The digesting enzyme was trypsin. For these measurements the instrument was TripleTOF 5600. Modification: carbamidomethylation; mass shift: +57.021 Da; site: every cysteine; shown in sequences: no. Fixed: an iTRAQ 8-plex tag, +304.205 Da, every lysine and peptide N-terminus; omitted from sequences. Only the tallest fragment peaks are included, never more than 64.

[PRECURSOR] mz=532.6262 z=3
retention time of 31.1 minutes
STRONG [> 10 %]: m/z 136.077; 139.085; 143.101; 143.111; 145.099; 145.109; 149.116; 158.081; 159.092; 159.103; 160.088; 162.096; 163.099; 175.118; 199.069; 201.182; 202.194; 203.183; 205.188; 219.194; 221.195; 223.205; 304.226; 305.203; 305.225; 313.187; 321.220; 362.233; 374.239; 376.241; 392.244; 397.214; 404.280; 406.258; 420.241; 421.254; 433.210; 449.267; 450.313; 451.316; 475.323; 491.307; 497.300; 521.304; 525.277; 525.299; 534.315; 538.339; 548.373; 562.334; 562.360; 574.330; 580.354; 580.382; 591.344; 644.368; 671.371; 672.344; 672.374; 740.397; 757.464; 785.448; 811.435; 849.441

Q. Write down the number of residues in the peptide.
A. Length: 8 residues.

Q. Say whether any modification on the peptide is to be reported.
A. None to report.

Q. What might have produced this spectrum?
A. GYFLACEK
Estimated confidence: 99%

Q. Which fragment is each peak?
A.
| m/z | ion |
|---|---|
| 451.316 | y1 |
| 580.354 | y2 |
| 740.397 | y3 |
| 811.435 | y4 |
| 362.233 | b1 |
| 525.299 | b2 |
| 672.374 | b3 |
| 785.448 | b4 |
| 562.360 | y2-H2O |
| 397.214 | y4-H2O²⁺ |
| 497.300 | a2 |
| 644.368 | a3 |
| 136.077 | immonium Y |

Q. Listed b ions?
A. b1, b2, b3 and b4.

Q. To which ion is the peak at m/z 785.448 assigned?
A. The peak at m/z 785.448 belongs to b4, i.e. the first 4 residues (GYFL), charge 1+.

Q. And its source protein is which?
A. Interleukin-18 (IL18, Q95M33), residues 157 to 164.

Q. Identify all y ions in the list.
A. y1, y2, y3 and y4.